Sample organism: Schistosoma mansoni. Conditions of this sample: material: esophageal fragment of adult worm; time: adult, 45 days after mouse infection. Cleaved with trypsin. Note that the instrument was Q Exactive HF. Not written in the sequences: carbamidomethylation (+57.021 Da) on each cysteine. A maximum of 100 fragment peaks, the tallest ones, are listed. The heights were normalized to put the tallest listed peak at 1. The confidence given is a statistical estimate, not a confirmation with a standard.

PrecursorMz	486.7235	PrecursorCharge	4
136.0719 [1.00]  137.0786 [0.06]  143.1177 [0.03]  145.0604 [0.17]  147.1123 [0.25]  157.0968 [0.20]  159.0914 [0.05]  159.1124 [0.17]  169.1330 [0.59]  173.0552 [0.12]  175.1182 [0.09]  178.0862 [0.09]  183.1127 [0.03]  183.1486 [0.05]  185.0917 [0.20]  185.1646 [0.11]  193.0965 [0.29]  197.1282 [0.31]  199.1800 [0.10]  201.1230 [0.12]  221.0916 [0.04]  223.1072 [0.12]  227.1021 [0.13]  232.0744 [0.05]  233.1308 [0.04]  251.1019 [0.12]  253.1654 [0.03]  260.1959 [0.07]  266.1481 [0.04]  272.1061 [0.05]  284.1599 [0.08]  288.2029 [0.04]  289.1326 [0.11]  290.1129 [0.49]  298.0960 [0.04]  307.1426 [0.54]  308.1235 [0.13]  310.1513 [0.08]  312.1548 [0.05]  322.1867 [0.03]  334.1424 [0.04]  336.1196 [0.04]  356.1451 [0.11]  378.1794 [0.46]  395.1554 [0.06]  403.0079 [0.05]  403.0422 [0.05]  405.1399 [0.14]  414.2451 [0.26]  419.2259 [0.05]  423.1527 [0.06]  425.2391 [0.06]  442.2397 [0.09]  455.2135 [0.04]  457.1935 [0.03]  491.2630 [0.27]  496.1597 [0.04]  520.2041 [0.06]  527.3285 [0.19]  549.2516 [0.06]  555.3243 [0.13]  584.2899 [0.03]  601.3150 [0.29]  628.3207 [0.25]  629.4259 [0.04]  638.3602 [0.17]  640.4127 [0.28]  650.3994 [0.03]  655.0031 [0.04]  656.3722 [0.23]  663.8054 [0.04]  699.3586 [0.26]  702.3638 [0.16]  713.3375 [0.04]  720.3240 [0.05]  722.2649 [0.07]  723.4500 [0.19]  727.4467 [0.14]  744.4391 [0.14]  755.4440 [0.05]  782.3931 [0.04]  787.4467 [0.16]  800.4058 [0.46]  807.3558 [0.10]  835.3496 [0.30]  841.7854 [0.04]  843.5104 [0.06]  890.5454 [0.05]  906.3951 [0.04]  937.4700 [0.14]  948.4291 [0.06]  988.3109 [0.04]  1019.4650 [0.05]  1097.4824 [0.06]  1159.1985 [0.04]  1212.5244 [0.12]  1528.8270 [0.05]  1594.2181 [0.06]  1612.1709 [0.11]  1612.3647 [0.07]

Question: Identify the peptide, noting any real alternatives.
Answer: N(deam)GYSPVLDCHTAHIACK, high, 98%

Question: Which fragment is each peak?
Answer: 307.1426 y2, 290.1129 y2-NH3, 378.1794 y3, 800.4058 y7, 491.2630 y4, 699.3586 y6, 147.1123 y1, 628.3207 y5, 145.0604 a2, 937.4700 y8, 405.1399 b4-H2O, 308.1235 a3, 1212.5244 y10, 173.0552 b2, 289.1326 y2-H2O, 284.1599 internal SPV, 310.1513 internal HTA, 395.1554 a4, 549.2516 y9 2+, 520.2041 b5, 425.2391 internal PVLD, 423.1527 b4, 782.3931 y7-H2O, 266.1481 internal SPV-H2O, 336.1196 b3, 322.1867 internal AHI

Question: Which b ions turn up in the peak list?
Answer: b2, b3, b4 and b5.

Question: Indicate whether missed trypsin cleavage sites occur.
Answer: Zero missed sites.

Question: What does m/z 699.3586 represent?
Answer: The signal at m/z 699.3586 corresponds to y6, namely the last 6 residues (AHIACK), charge 1+.

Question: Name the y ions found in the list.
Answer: y1, y2, y3, y4, y5, y6, y7, y8, y9 and y10.